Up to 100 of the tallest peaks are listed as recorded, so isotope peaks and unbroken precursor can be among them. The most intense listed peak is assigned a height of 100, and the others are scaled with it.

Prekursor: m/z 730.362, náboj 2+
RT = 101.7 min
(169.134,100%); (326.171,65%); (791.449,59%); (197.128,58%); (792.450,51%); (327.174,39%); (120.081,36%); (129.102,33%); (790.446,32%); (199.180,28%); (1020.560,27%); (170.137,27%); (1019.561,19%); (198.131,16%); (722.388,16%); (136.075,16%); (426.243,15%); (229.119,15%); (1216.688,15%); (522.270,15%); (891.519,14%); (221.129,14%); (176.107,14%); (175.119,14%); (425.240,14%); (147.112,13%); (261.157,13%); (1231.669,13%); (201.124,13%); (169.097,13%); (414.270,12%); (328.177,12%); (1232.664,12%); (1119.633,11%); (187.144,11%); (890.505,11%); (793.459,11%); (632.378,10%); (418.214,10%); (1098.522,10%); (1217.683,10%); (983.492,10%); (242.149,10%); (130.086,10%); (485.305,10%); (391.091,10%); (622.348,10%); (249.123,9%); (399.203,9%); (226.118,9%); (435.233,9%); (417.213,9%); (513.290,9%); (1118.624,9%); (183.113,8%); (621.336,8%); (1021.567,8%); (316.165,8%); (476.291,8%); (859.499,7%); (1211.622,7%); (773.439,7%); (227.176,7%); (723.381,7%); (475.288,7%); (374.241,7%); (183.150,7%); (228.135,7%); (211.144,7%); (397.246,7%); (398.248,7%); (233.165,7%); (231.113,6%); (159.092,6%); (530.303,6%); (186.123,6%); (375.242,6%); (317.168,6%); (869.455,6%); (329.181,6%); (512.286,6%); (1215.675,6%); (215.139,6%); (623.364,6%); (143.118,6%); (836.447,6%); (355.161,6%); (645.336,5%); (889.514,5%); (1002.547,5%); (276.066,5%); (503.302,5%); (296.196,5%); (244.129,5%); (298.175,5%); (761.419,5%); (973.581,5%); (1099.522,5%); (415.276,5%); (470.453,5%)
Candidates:
1. FTLDNFTVSPYR, probability 99%
PTMs: none
Chemical formula: C68H98N16O20
Monoisotopic mass: 1458.7143 Da
Matched intensity: 14%
Observed mass: 1458.709 Da
Fragment ions: 175.119 y1, 435.233 y3, 522.270 y4, 621.336 y5, 722.388 y6, 869.455 y7, 983.492 y8, 1098.522 y9, 1211.622 y10, 249.123 b2, 418.214 y3-NH3, 231.113 b2-H2O, 221.129 a2, 120.081 imm(F), 136.075 imm(Y), 1099.522 y9 iso1

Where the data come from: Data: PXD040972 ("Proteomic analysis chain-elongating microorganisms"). Sample conditions: organism: Clostridium kluyveri-dominated enrichment culture; material: cell pellet; medium: mineral medium. Proteins were cut into peptides with trypsin. MS instrument: Q Exactive | fragmentation: HCD.